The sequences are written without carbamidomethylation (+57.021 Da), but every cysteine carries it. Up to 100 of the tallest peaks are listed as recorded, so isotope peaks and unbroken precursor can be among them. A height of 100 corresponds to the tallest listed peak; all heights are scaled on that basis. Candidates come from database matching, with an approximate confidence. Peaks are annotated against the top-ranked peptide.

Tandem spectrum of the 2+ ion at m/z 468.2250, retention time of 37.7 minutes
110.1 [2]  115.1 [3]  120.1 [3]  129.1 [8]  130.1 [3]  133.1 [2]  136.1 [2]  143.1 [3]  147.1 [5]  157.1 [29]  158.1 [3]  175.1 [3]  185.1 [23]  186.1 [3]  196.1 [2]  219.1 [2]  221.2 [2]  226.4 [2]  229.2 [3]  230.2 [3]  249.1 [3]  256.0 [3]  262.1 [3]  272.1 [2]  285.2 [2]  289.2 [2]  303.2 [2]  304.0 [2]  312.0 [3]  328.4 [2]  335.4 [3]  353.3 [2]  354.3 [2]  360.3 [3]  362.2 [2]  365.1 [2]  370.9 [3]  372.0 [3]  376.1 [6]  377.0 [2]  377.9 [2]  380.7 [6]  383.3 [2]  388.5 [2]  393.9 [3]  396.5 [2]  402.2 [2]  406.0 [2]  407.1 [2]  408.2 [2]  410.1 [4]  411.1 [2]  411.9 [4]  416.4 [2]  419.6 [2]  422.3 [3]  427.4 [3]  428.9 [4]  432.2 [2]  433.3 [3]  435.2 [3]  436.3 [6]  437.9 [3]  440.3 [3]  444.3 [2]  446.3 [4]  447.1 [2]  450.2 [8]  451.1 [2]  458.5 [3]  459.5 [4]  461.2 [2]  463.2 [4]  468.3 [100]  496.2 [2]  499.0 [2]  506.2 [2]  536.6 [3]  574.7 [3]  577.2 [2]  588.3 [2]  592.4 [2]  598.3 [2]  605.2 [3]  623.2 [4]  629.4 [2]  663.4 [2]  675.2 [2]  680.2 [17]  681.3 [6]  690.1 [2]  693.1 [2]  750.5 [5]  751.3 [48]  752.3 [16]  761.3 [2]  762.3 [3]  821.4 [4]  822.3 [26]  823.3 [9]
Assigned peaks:
147.1: y1
303.2: y3
463.2: y4
623.2: y5
680.2: y6
751.3: y7
376.1: y7^2
822.3: y8
411.9: y8^2
185.1: b2
129.1: y1-18
229.2: y2-17
157.1: a2
459.5: precursor-18^2
681.3: y6 isotope
752.3: y7 isotope
823.3: y8 isotope
Rank 1: LAAGCCGVK
Assignment confidence: 99%
Other contenders: none close
Chemical formula: C37H66N12O12S2
Monoisotopic mass: 934.4365 Da
Precursor mass error: -1.1 ppm
Bond coverage: 7 of 8
Protein: AMMECR1-like protein (Ammecr1l, Q8JZZ6)
Position in protein: 14-22

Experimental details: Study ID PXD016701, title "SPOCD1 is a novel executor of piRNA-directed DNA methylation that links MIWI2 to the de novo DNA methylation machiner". Species: Mus musculus. Experimental condition: material: foetal testis; time: embryonic day 16.5; genotype: wild type; treatment: benzonase; extract: anti-HA immunoprecipitation. Proteolytic enzyme: trypsin. How were the spectra acquired? On Orbitrap Fusion Lumos, using HCD. MS2 resolution: low (0.5 m/z tolerance).